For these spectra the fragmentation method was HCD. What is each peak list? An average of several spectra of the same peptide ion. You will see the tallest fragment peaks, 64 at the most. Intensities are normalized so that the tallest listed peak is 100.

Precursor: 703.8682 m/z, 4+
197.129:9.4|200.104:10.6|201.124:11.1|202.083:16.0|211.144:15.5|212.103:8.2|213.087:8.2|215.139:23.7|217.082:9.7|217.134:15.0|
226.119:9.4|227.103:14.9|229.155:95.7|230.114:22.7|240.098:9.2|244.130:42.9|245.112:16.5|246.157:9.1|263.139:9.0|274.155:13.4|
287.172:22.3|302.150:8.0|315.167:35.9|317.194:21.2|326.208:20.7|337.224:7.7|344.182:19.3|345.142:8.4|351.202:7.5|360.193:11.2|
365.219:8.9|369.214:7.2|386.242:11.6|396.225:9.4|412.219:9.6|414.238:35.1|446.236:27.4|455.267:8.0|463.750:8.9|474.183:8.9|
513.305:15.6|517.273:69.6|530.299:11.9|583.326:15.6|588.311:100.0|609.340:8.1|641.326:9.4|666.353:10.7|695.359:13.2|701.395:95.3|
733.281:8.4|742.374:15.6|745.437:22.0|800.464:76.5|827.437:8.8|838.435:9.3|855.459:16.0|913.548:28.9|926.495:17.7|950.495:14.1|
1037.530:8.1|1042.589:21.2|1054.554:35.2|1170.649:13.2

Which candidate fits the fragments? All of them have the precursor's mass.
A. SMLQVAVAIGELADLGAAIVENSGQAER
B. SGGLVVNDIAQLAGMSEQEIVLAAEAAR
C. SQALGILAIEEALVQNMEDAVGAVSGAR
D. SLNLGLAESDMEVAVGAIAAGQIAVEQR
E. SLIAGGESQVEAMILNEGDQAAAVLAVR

SGGLVVNDIAQLAGMSEQEIVLAAEAAR, option B. Count the b and y ions that match: 3 for A, 19 for B, 1 for C, 3 for D and 1 for E.

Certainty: near certain, 99%
Ions assigned: 200.10: int. AQ | 202.08: b3 | 217.08: int. SE | 246.16: y2 | 287.17: a4 | 315.17: b4 | 317.19: y3 | 345.14: int. SEQ | 351.20: y7++ | 386.24: a5 | 396.23: b5-H2O | 414.24: b5 | 446.24: y4 | 474.18: int. SEQE | 513.31: b6 | 517.27: y5 | 588.31: y6 | 609.34: b7-H2O | 701.40: y7 | 742.37: b8 | 800.46: y8 | 838.44: b9-NH3 | 855.46: b9 | 913.55: y9 | 926.50: b10 | 1037.53: b11-NH3 | 1042.59: y10 | 1054.55: b11 | 1170.65: y11